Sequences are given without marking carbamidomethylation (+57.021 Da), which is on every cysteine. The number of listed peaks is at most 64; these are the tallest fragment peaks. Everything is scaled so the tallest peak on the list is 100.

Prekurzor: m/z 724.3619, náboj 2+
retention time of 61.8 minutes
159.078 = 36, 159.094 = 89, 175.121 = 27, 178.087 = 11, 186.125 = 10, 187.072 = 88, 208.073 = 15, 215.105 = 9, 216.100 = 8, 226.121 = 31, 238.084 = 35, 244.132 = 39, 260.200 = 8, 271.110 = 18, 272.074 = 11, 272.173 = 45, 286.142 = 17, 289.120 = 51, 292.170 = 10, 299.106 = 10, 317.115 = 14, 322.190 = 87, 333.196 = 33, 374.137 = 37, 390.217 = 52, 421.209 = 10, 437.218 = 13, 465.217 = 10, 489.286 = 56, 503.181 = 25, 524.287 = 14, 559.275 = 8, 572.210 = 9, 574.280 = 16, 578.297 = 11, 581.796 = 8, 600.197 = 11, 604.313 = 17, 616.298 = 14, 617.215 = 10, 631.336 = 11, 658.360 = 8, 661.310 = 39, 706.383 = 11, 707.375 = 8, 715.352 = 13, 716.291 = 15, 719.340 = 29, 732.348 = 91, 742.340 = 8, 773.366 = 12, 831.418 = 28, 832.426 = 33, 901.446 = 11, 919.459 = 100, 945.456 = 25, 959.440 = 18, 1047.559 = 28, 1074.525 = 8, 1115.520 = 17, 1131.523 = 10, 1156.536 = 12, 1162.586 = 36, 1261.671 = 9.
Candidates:
* GEVDKSIDDVGWK (0.99)
Formula: C63H98N16O23; Calculated monoisotopic mass: 1446.6991 Da; Precursor error: +7.0 ppm; Protein: RNA helicase (A0A8R2LZM7); Location: 22-34; Species: Bombyx mori; Neutral mass: 1446.709 Da
Fragment assignments:
- y2, 333.20
- y3, 390.22
- y4, 489.29
- y5, 604.31
- y6, 719.34
- y7, 832.43
- y8, 919.46
- y9, 1047.56
- y9^2, 524.29
- y10, 1162.59
- y10^2, 581.80
- y11^2, 631.34
- b2, 187.07
- b3, 286.14
- b6, 616.30
- b9, 959.44
- b11, 1115.52
- y8-18, 901.45
- a2, 159.08
- parent-18^2, 715.35
- internal VD, 215.11
- internal DK, 244.13
- imm(W), 159.09

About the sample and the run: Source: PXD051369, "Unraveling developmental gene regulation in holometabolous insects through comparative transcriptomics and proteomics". The specimen is from Bombyx mori. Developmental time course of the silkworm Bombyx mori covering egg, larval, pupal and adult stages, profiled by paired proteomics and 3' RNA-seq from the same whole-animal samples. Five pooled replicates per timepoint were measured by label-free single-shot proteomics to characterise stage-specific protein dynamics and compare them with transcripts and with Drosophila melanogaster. Sample details: material: whole animal; time: egg, freshly laid (white); stage: egg. The digestion used trypsin. Instrument = Orbitrap Exploris 480; fragmentation = HCD.